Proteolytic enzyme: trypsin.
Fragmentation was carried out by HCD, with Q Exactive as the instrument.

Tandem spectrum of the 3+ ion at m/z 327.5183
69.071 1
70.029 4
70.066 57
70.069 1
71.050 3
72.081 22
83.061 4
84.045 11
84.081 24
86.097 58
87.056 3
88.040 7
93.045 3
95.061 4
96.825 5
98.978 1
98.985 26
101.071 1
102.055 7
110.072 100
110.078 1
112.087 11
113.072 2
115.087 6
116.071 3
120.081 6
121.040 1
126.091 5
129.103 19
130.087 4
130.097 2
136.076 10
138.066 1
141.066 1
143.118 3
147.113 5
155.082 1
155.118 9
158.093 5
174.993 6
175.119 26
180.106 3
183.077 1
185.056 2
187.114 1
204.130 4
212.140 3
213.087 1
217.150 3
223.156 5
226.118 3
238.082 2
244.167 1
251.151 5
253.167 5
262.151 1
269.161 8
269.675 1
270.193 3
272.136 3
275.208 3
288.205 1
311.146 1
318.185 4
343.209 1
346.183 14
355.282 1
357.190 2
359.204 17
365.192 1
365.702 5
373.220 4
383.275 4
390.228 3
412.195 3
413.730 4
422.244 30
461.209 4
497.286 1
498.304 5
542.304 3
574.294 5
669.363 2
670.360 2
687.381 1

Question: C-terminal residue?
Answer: Arginine [R].

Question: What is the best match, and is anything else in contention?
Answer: HLRLDGNR
Confidence: 99%

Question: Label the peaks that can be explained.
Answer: y1 = 175.12 | y3 = 346.18 | y4 = 461.21 | y5 = 574.29 | y6^2 = 365.70 | y7^2 = 422.24 | b2 = 251.15 | b3^2 = 204.13 | b5^2 = 318.19 | y1-17 = 158.09 | y2-17 = 272.14 | y6-17^2 = 357.19 | y7-17^2 = 413.73 | b3-17 = 390.23 | a2 = 223.16 | internal-LR = 270.19 | internal-LRL = 383.28 | internal-LRLD = 498.30 | immonium L/I = 86.10 | immonium N = 87.06 | immonium D = 88.04 | immonium H = 110.07 | immonium R-17 = 112.09

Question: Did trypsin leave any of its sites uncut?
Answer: No cut occurred after R3, so the count is 1.

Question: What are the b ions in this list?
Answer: b2, b3 and b5.

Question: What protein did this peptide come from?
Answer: Lumican (LUM, P51884), residues 308 to 315.